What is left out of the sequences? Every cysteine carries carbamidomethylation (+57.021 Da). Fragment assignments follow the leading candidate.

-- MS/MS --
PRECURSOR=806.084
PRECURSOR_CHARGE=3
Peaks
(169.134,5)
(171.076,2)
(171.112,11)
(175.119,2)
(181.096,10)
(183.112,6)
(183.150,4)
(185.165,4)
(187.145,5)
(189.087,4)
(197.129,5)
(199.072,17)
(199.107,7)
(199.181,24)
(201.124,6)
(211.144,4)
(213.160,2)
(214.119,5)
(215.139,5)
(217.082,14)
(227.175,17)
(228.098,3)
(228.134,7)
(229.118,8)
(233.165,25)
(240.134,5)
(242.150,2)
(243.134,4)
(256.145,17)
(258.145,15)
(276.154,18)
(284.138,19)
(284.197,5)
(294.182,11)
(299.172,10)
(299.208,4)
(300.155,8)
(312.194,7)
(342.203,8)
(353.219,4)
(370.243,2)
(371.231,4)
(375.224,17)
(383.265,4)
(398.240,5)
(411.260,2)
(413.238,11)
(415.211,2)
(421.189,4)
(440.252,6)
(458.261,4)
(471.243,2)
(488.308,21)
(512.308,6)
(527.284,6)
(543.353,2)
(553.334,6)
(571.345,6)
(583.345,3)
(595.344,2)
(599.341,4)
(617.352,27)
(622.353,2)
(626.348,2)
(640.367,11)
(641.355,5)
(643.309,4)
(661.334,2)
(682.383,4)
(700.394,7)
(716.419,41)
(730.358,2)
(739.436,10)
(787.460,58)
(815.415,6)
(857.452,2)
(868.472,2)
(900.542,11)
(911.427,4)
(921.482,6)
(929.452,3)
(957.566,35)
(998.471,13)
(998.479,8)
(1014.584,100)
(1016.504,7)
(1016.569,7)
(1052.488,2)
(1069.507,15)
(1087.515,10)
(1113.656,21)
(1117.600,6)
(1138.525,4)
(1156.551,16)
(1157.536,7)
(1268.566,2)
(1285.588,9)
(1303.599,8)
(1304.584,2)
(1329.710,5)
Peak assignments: {"171.112": "internal LG", "183.112": "internal SI-18", "185.165": "internal LV-28", "189.087": "internal SE-28", "199.072": "internal SE-18", "199.181": "a_2", "201.124": "internal SI", "213.160": "internal LV", "214.119": "internal VGG", "215.139": "internal IE-28", "217.082": "internal SE", "227.175": "b_2", "228.134": "internal GGL", "229.118": "internal EV", "242.150": "internal GLA", "243.134": "internal IE", "258.145": "y_2-18", "276.154": "y_2", "284.197": "b_3", "299.172": "internal GGLA", "300.155": "internal AVE", "342.203": "internal VEL", "353.219": "b_4-18", "371.231": "b_4", "375.224": "y_3", "413.238": "internal LAVE", "440.252": "b_5-18", "458.261": "b_5", "471.243": "internal ELVE", "488.308": "y_4", "543.353": "a_6", "553.334": "b_6-18", "571.345": "b_6", "599.341": "y_5-18", "617.352": "y_5", "682.383": "b_7-18", "700.394": "b_7", "716.419": "y_6", "787.460": "y_7", "815.415": "b_8", "900.542": "y_8", "929.452": "b_9", "957.566": "y_9", "998.479": "b_10-18", "1014.584": "y_10", "1016.504": "b_10", "1069.507": "b_11-18", "1087.515": "b_11", "1113.656": "y_11", "1156.551": "b_12-18", "1157.536": "b_12-17", "1285.588": "b_13-18", "1303.599": "b_13", "1329.710": "y_13"}
Candidate: LLGSSIEDNSASEVGGLAVELVEK - near certain
PTMs: none | Molecular formula: C103H174N26O40 | Monoisotopic mass: 2415.2381 Da | Intensity explained: 73% | Backbone bonds with an ion: 20 of 23 | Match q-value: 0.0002

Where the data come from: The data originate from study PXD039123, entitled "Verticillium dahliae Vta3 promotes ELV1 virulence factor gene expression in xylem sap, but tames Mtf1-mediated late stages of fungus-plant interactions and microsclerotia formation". The sample under study is from Verticillium dahliae JR2. Conditions of this sample: strain: JR2; material: mycelium; medium: potato dextrose medium; time: 5 days growth; extract: GFP-Trap pull-down eluate. Proteolytic enzyme: trypsin. Spectrometer: Q Exactive HF. The peak lists were processed by MaxQuant, which moves fragments of known charge to their 1+ m/z.